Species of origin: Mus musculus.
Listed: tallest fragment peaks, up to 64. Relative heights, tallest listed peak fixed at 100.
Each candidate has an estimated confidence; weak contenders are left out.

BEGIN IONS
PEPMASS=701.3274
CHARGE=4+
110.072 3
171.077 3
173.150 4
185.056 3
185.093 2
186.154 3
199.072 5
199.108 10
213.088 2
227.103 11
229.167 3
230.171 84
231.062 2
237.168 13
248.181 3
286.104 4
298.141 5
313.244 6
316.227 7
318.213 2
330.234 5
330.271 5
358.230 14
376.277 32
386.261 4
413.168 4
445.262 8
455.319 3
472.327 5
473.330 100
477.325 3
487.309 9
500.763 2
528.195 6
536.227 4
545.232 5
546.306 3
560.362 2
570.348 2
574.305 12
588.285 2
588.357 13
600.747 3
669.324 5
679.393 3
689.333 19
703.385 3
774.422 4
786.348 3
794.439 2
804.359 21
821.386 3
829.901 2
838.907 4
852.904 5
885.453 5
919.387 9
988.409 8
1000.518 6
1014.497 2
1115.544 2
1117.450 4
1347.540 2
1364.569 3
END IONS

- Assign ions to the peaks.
  376.277  y1
473.330  y2
237.168  y2++
588.357  y3
703.385  y4
774.422  y5
1000.518  y7
500.763  y7++
679.393  y8++
794.439  y10++
358.230  b1
445.262  b2
574.305  b3
689.333  b4
804.359  b5
919.387  b6
455.319  y2-H2O
570.348  y3-H2O
885.453  y6-H2O
786.348  b5-H2O
988.409  b7-H3PO4
1117.450  b8-H3PO4
1347.540  b10-H3PO4
852.904  b11-H3PO4++
330.234  a1
546.306  a3
185.093  internal-DP-CO
199.108  internal-PE-CO
213.088  internal-DP
227.103  internal-PE
231.062  internal-DD
298.141  internal-PEA
413.168  internal-PEAD
487.309  internal-EK[+229.1629]
528.195  internal-PEADD
230.171  whole tag

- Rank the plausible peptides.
  [+229.1629]-QSEDDDS[+79.9663]ETEK[+229.1629]PEADDPK[+229.1629], fairly high

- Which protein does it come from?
  SAP30-binding protein (Sap30bp, Q02614), residues 71 to 88.

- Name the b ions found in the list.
  b1, b2, b3, b4, b5 and b6.

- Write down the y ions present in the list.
  y1, y2, y3, y4, y5, y7, y8 and y10.